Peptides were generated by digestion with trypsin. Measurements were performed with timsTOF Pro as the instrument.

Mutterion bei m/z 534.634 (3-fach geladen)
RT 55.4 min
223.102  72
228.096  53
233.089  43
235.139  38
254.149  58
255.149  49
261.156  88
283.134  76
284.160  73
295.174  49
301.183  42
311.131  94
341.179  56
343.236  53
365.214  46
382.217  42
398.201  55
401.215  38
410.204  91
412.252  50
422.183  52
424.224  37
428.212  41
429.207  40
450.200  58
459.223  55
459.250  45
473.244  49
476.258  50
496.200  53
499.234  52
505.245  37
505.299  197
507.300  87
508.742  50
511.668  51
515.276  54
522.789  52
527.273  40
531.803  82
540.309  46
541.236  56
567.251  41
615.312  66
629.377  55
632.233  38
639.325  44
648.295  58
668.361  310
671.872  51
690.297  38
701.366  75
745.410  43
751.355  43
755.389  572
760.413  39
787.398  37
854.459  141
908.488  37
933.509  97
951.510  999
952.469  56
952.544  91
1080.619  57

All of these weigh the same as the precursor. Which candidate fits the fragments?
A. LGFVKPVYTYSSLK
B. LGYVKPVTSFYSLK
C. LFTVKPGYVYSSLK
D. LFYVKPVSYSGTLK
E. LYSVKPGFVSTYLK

D
b and y ions that find a matching peak: 0 for A, 0 for B, 1 for C, 9 for D and 1 for E.

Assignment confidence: very strong
Labelled peaks: b2 (261.156); int PVS (284.160); y3-H2O (343.236); int FYV (410.204); int KPVS (412.252); b3 (424.224); y9^2 (476.258); y5 (505.299); y10-NH3^2 (531.803); y10^2 (540.309); y6 (668.361); y7 (755.389); y8 (854.459); y9-H2O (933.509); y9 (951.510)